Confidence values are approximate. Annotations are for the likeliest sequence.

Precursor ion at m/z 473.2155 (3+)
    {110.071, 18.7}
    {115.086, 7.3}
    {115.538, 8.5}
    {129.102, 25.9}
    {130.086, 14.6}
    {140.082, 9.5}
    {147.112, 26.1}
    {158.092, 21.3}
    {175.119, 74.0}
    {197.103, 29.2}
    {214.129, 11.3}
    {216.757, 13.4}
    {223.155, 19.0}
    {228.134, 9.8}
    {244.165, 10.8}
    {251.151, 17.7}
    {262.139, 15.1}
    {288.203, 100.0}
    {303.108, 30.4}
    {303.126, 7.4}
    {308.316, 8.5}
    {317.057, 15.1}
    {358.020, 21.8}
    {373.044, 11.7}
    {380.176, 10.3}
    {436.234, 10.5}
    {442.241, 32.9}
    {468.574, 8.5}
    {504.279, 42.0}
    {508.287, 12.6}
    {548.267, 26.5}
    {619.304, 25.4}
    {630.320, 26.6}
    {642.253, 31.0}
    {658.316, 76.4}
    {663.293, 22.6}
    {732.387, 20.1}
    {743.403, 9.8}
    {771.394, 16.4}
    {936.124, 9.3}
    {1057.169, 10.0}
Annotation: 110.07 (imm(H)), 129.10 (y1-H2O), 130.09 (y1-NH3), 147.11 (y1), 223.16 (a2), 251.15 (b2), 262.14 (y2), 380.18 (b3-H2O), 548.27 (y5), 642.25 (b5), 663.29 (y6)
Candidate: HIM[Oxidation]EDLDTNADK
Confidence: 0.99
Formula: C57H92N16O24S; Monoisotopic mass: 1416.6191 Da; Precursor mass error: +3.9 ppm; Bond coverage: 6 of 11; Source protein: Protein S100-A9 (S100A9, P06702); Protein positions: 61-72; Organism: Homo sapiens; Measured neutral mass: 1416.625 Da; Order taken from the database: H1-I2, M3-D5, T8-A10

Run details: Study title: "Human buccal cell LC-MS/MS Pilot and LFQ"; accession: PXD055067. Sample: Homo sapiens. Experimental condition: material: buccal epithelial cells; clinical group: schizophrenia. Digested with trypsin. Fragmentation was carried out by HCD, with Q Exactive HF-X as the instrument.